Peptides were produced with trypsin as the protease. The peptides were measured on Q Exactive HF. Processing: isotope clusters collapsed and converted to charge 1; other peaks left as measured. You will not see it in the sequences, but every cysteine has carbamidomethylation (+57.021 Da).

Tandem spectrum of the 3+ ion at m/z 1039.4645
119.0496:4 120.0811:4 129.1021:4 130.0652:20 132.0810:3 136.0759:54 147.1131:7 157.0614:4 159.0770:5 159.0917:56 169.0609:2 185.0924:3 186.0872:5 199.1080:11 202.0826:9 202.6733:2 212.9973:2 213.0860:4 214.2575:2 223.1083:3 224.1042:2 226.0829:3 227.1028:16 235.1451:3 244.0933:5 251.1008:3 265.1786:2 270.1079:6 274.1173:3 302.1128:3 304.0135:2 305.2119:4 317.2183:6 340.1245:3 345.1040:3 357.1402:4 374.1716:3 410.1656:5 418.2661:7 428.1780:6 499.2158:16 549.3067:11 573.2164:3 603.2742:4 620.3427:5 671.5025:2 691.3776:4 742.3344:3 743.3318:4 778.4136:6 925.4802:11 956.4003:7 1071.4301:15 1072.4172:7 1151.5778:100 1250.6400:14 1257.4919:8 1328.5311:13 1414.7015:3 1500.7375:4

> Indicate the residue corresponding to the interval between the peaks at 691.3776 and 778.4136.
Measured gap 87.0360 versus residue mass 87.0320: a match to serine (S).

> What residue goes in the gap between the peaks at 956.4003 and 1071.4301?
Subtraction gives 115.0298, which matches the residue mass of aspartate (D) (115.0269).

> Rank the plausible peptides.
- DPGSAAN[Deamidated]GGDLDWANSSSYVPEFSAAMTGLK	90%

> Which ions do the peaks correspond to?
120.0811 imm(F)
129.1021 y1-H2O
136.0759 imm(Y)
147.1131 y1
159.0770 internal-SA
159.0917 imm(W)
185.0924 a2
186.0872 internal-AN
199.1080 internal-PE-CO
202.0826 internal-NS
213.0860 b2
223.1083 internal-SY-CO
227.1028 internal-PE
244.0933 internal-AN[Deamidated]G
251.1008 internal-SY
270.1079 b3
274.1173 internal-DW-CO
302.1128 internal-DW
317.2183 y3
345.1040 internal-N[Deamidated]GGD
357.1402 b4
374.1716 internal-PEF
410.1656 b5-H2O
418.2661 y4
428.1780 b5
499.2158 b6
549.3067 y5
603.2742 internal-PEFSAA
620.3427 y6
691.3776 y7
778.4136 y8
925.4802 y9
956.4003 b11
1071.4301 b12
1151.5778 y11
1250.6400 y12
1257.4919 b13
1328.5311 b14
1500.7375 y14

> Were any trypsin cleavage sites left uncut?
Zero.

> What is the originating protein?
peptidylprolyl isomerase (H16_A1514, Q0KBH5), residues 167 to 197.

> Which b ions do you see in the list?
b2, b3, b4, b5, b6, b11, b12, b13 and b14.